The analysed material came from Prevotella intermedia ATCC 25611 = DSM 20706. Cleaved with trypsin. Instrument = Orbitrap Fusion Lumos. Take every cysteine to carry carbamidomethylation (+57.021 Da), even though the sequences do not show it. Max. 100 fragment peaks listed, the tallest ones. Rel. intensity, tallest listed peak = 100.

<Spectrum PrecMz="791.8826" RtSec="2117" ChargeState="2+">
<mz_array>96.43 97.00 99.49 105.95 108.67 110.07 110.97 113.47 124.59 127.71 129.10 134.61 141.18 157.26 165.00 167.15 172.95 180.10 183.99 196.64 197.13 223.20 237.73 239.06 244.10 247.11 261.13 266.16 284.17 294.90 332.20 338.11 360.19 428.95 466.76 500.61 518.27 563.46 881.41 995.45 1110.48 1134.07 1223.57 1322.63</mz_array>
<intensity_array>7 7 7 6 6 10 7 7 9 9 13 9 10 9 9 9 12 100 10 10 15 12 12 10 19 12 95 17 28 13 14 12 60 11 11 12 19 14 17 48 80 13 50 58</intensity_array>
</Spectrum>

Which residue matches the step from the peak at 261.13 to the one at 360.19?
It works out to 99.06, which fits valine (V) (residue mass 99.07).

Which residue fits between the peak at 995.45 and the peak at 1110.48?
They sit 115.03 apart, and that matches aspartate (D) (residue mass 115.03).

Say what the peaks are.
110.07: imm(H)
129.10: y1-H2O
197.13: b2-CH4SO
247.11: int(M(ox)V)
261.13: b2
266.16: y2-H2O
284.17: y2
332.20: a3
360.19: b3
518.27: y4
881.41: y7
995.45: y9
1110.48: y10
1223.57: y11
1322.63: y12

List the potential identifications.
LM(ox)VIDGGFSEAYHK
Certainty: very high
Runners-up: n/a

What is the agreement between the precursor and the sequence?
Referenced to the computed m/z of 791.8821, the error is +0.6 ppm.

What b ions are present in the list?
b2 and b3.